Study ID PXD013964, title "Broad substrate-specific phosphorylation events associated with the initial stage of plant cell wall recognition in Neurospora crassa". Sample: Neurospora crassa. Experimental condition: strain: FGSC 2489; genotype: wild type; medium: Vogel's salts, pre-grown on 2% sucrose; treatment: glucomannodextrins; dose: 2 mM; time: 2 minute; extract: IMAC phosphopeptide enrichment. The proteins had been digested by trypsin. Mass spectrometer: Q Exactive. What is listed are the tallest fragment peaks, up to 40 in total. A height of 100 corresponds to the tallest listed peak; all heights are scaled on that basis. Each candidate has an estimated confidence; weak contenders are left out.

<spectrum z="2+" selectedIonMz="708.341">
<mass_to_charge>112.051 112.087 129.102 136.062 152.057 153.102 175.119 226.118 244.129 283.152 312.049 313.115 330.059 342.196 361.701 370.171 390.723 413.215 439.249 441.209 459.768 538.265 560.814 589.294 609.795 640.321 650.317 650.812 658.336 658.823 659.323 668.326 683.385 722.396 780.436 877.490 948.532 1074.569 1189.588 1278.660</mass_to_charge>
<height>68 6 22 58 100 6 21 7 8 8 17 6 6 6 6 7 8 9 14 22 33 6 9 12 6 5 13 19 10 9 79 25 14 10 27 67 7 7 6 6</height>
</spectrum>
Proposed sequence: KDGS(+79.97)APPPPVQSR
Estimated confidence: 99%
Explained intensity: 30%
Bond coverage: 6 of 12
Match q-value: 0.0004
Source protein: Pre-mRNA polyadenylation factor fip-1 (fip-1, Q7SAX8)
Location: 95-107
Organism: Neurospora crassa
Residues the ladder does not order: K1-D2, G3-S4, P8-S12
Explained peaks:
877.490 y8+
780.436 y7+
441.209 b5-H3PO4+
175.119 y1+
439.249 y8++
683.385 y6+
244.129 b2+
390.723 y7++
1074.569 y11-H3PO4+
948.532 y9+
226.118 b2-H2O+
370.171 b4-H3PO4+
1189.588 y12-H3PO4+
112.087 imm. R-NH3
342.196 y6++
538.265 b6-H3PO4+